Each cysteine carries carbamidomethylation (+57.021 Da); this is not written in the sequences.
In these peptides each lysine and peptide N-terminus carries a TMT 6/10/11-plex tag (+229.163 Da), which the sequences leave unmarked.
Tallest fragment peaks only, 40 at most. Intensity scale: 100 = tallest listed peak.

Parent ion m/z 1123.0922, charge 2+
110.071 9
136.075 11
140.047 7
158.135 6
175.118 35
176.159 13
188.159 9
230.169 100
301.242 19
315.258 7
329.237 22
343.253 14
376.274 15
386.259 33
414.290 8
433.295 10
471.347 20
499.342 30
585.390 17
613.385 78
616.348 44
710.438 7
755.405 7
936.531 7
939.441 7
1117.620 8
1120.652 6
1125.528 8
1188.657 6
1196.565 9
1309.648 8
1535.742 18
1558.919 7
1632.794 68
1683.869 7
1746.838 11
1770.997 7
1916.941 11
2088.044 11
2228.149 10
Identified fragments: y1 +R (175.12) | y8 (939.44) | y9 +W (1125.53) | y10 +A (1196.57) | y11 +I (1309.65) | y13 +PE (1535.74) | y14 +P (1632.79) | y15 +N (1746.84) | y17 +GL (1916.94) | b1 +V (329.24) | b2 +G (386.26) | b3 +L (499.34) | b4 +N (613.39) | b5 +P (710.44) | b7 +PE (936.53) | b9 +IA (1120.65) | a1 (301.24) | a3 (471.35) | a4 (585.39) | Imm-Y (136.08) | tag ion (230.17)
Potential peptides:
1. VGLNPPEIAWSLTGYQDR - firm
Modified residues: only the fixed ones
Error: -1.9 ppm
Cleavages seen: 10 of 17
From protein: MAM domain-containing protein (NEMVEDRAFT_v1g224599, A7TAQ6)
Residues: 111-128
Neutral mass: 2244.170 Da
Order not fixed by the main ion series: P6-E7, S11-D17

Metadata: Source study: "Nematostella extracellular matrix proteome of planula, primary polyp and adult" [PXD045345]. The specimen is from Nematostella vectensis. The sample: material: decellularized mesoglea (extracellular matrix). Proteins were digested with trypsin. Instrument for these spectra: Q Exactive.